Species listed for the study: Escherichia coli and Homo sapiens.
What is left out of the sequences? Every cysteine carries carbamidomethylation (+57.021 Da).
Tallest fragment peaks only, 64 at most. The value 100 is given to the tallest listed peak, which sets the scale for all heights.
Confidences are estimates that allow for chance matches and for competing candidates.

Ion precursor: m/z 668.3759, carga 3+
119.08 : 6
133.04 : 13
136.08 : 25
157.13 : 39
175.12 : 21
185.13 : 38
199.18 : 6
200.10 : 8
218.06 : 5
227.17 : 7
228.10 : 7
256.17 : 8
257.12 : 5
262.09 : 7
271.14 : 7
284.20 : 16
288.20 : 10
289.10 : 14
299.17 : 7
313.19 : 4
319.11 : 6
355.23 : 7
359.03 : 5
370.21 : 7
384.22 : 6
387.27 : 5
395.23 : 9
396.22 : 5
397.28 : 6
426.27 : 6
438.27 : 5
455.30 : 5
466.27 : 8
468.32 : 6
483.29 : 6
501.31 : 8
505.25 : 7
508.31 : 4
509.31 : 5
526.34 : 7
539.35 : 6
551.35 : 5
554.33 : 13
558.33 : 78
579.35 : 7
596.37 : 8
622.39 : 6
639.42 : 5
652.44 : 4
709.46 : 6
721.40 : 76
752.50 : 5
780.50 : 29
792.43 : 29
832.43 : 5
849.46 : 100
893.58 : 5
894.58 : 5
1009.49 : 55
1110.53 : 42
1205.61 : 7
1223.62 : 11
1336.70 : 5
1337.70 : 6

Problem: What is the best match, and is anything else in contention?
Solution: ALAQGLLLLTCGAYGNVIR [near certain]

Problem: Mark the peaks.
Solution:
- C(cam) immonium, 133.04
- Y immonium, 136.08
- a_2, 157.13
- y_1, 175.12
- b_2, 185.13
- internal LL-CO, 199.18
- internal AQ, 200.10
- internal CG, 218.06
- internal LL, 227.17
- b_3, 256.17
- internal AQG, 257.12
- internal TC, 262.09
- internal GNV, 271.14
- internal GLL, 284.20
- y_2, 288.20
- internal CGA, 289.10
- internal QGL, 299.17
- internal LAQ, 313.19
- internal TCG, 319.11
- internal LAQG, 370.21
- b_4, 384.22
- y_3, 387.27
- internal GLLL, 397.28
- y_4, 501.31
- y_9++, 505.25
- a_6, 526.34
- b_6, 554.33
- y_5, 558.33
- y_6, 721.40
- a_8, 752.50
- b_8, 780.50
- y_7, 792.43
- y_8-NH3, 832.43
- y_8, 849.46
- b_9, 893.58
- b_9 M+1, 894.58
- y_9, 1009.49
- y_10, 1110.53
- y_11-H2O, 1205.61
- y_11, 1223.62
- y_12, 1336.70
- y_12 M+1, 1337.70

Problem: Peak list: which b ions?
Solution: b2, b3, b4, b6, b8 and b9.

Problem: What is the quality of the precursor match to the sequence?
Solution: That is an error of +1.2 ppm, since the calculated m/z is 668.3751.

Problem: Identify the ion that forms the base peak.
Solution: m/z 849.46 = y_8; the last 8 residues (GAYGNVIR), charge 1+.

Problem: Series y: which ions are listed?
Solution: y1, y2, y3, y4, y5, y6, y7, y8, y9, y10, y11 and y12.